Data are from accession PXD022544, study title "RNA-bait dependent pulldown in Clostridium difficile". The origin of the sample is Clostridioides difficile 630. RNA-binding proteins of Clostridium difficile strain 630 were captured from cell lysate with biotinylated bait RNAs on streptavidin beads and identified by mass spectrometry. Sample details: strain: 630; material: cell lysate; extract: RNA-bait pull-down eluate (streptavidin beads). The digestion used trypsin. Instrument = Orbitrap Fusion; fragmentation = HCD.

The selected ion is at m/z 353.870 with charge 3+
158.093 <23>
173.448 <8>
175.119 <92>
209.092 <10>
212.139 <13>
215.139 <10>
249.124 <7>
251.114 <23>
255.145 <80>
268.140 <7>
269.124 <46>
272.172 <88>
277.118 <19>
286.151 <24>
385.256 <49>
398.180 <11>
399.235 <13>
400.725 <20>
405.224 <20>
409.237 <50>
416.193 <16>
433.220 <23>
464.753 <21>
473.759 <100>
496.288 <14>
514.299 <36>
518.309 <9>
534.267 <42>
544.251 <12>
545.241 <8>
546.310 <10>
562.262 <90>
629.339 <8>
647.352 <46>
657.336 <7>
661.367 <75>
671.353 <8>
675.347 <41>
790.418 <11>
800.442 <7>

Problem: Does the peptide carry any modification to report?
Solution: Negative.

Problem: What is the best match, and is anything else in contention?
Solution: IERFELPR (near certain, 99%)

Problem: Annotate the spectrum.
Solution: 473.759 (y7++), 175.119 (y1), 562.262 (internal ERFE), 272.172 (y2), 255.145 (y2-NH3), 661.367 (y5), 409.237 (y6++), 385.256 (y3), 647.352 (a5), 675.347 (b5), 514.299 (y4), 286.151 (internal ER), 158.093 (y1-NH3), 433.220 (internal ERF), 464.753 (y7-H2O++), 400.725 (y6-NH3++), 277.118 (internal FE), 496.288 (y4-H2O), 399.235 (b3), 215.139 (a2), 268.140 (internal ER-H2O), 249.124 (internal FE-CO), 800.442 (y6-NH3), 657.336 (b5-H2O)

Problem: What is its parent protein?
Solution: Threonine--tRNA ligase (thrS, Q189B8), residues 134 to 141.

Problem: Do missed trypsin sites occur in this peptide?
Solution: 1 (after R3).

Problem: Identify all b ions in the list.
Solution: b3 and b5.